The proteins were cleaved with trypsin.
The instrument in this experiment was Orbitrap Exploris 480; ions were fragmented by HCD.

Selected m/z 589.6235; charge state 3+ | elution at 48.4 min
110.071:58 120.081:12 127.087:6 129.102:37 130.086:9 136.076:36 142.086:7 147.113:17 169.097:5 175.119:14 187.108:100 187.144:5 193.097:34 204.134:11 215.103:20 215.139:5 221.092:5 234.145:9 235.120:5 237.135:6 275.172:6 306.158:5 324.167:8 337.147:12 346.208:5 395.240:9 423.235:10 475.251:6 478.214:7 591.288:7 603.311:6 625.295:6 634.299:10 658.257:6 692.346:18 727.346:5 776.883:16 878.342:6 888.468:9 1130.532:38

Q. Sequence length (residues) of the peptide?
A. 17 residues long.

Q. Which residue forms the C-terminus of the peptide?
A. Lysine [K].

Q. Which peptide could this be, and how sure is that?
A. DVVSVHPDESVQEAAGK
Confidence in the match: 0.99

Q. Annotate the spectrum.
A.
- immonium H, 110.071
- y1-H2O, 129.102
- y1-NH3, 130.086
- y1, 147.113
- a2, 187.108
- y2, 204.134
- b2, 215.103
- HP internal, 235.120
- VH internal, 237.135
- y3, 275.172
- SVH-H2O internal, 306.158
- SVH internal, 324.167
- y4, 346.208
- VSVH internal, 423.235
- y5, 475.251
- y6, 603.311
- y12-H2O 2+, 625.295
- y12 2+, 634.299
- y14 2+, 727.346
- y15 2+, 776.883
- y11, 1130.532

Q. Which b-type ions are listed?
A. b2.